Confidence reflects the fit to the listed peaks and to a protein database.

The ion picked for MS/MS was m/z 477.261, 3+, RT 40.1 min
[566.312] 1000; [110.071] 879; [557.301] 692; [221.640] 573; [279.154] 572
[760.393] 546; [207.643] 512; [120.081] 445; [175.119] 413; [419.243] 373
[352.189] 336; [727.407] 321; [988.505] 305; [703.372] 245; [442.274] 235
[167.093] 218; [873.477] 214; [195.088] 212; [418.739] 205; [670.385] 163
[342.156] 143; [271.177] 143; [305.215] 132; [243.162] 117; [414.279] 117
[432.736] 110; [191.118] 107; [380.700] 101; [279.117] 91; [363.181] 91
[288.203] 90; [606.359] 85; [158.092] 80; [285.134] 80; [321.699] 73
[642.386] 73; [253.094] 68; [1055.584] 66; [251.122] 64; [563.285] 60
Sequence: [+304.2071]-HDLGHFMLR
How sure: confident
Theoretical neutral mass: 1428.7621 Da; Share of listed intensity explained: 87%; Backbone bonds with an ion: 8 of 8
Peak identities:
110.071: imm H
120.081: imm F
158.092: y1-NH3
167.093: GH-CO internal
175.119: y1
195.088: GH internal
221.640: b1^2+
251.122: FM-CO internal
271.177: y2-NH3
279.117: FM internal
279.154: b2^2+
285.134: HF internal
288.203: y2
305.215: intact tag
342.156: GHF internal
352.189: y5^2+
380.700: y6^2+
414.279: a1
419.243: y3
432.736: b5^2+
442.274: b1
557.301: b2
566.312: y4
642.386: a3
670.385: b3
703.372: y5
727.407: b4
760.393: y6
873.477: y7
988.505: y8

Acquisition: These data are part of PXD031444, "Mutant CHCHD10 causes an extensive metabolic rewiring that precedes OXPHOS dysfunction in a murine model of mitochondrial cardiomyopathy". The sample was obtained from Mus musculus. The sample: material: heart. Enzyme used for proteolysis: trypsin. Run on Orbitrap Fusion Lumos, fragmented with HCD.